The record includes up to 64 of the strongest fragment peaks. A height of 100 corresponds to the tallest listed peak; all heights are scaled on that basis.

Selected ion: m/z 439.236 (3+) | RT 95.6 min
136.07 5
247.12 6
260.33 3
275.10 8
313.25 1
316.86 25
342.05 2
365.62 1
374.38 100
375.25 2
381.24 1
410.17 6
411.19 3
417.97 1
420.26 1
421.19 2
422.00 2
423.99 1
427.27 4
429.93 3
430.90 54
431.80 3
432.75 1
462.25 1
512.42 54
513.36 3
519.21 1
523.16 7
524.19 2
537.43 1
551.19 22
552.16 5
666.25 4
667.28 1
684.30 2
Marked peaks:
m/z 374.38: y6(2+)
m/z 430.90: y7(2+)
m/z 512.42: y8(2+)
m/z 316.86: y5(2+)
m/z 551.19: b4-H2O
m/z 136.07: immonium Y
m/z 552.16: b4-H2O isotope
m/z 666.25: b5-H2O
m/z 260.33: y4(2+)
m/z 667.28: b5-H2O isotope
Interpretation: EYYLDIPFKK, near certain, 99%
Share of listed intensity explained: 80%; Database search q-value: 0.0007; Observed mass: 1314.686 Da

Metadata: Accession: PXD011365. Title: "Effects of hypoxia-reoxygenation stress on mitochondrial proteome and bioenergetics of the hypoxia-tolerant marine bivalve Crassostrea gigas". Organism: Magallana gigas. Conditions of this sample: material: gill mitochondria; extract: phosphoprotein-enriched mitochondrial proteins. The protease here was trypsin. Precursor fragmentation: CID. Expect fragment mass errors of up to 0.5 m/z.